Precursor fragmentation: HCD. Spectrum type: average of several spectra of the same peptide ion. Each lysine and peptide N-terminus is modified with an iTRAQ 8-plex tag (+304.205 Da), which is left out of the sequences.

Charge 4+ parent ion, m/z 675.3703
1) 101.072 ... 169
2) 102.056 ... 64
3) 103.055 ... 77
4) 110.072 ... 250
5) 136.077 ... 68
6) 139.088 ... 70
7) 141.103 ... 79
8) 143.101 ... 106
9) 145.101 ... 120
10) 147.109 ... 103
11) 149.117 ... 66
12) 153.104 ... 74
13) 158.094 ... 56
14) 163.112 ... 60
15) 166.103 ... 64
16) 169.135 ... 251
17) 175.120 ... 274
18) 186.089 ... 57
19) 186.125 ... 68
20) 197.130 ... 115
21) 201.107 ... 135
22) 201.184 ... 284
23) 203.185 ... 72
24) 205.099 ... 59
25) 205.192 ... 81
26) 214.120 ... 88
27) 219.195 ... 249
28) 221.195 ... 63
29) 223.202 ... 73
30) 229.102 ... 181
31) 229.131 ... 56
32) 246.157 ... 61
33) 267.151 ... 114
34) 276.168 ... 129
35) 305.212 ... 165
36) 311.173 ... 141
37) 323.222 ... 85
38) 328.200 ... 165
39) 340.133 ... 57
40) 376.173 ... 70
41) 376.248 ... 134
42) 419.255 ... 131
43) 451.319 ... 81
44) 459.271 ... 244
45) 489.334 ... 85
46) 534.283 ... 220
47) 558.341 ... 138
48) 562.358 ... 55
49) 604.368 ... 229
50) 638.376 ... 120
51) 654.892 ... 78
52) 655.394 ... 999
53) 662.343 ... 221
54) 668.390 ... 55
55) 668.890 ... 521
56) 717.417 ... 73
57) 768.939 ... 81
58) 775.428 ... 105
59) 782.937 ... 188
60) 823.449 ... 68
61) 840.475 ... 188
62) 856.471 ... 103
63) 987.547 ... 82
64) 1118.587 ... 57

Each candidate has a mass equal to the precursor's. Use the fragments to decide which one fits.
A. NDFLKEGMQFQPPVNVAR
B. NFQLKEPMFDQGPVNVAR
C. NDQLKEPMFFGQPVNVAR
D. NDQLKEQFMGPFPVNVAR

C; NDQLKEPMFFGQPVNVAR.

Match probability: 99%
Annotated peaks:
101.072 → Q immonium
102.056 → E immonium
158.094 → y1-NH3
169.135 → internal PV-CO
175.120 → y1
186.089 → internal GQ
186.125 → internal VN-CO
197.130 → internal PV
201.107 → internal PM-CO
205.099 → internal FG
214.120 → internal VN
229.102 → internal PM
229.131 → y2-NH3
246.157 → y2
305.212 → intact tag
311.173 → internal PVN
328.200 → y6^2+
376.173 → internal PMF
419.255 → b1
459.271 → y4
534.283 → b2
558.341 → y5
562.358 → internal KE
604.368 → b5^2+
655.394 → y6
662.343 → b3
668.890 → b6^2+
717.417 → b7^2+
775.428 → b4
782.937 → b8^2+
823.449 → y8-NH3
840.475 → y8
856.471 → b9^2+
987.547 → y9